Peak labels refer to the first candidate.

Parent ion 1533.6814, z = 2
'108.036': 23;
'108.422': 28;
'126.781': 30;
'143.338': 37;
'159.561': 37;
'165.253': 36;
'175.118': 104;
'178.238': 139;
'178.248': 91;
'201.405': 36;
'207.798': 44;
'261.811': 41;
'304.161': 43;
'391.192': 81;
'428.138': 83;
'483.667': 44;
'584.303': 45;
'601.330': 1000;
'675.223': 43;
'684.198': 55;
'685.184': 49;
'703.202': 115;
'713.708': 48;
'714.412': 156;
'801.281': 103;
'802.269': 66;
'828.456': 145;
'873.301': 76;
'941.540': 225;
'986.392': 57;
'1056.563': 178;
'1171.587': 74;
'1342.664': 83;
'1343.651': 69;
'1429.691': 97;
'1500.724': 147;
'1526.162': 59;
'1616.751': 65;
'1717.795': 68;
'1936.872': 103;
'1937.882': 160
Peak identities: y1+ +R at 175.118, y2+ +E at 304.161, y3+ +S at 391.192, y5+ +PL at 601.330, y6+ +I at 714.412, y7+ +N at 828.456, y8+ +I at 941.540, y9+ +D at 1056.563, y5-NH3+ at 584.303, b4-NH3+ at 428.138, b6-NH3+ at 703.202, b7-H2O+ at 801.281, b7-NH3+ at 802.269, b8-NH3+ at 873.301, b9-NH3+ at 986.392
Proposed sequence: QNSDC(cam)DVAIQGYTDASGNNDINIPLSER
Estimated probability: 0.90
Theoretical neutral mass: 3065.3632 Da
Explained intensity: 59%
Cleavages seen: 8 of 27
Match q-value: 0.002
Protein: OmpA-like domain-containing protein (CTI16_10260, A0AAJ3RHI7)
Neutral mass: 3065.348 Da

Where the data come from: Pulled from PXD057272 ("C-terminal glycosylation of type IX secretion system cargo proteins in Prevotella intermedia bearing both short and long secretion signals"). The sample was prepared from Prevotella intermedia ATCC 25611 = DSM 20706. The enzyme used for digestion was trypsin. Fragment spectra were generated by HCD and measured on Orbitrap Fusion Lumos.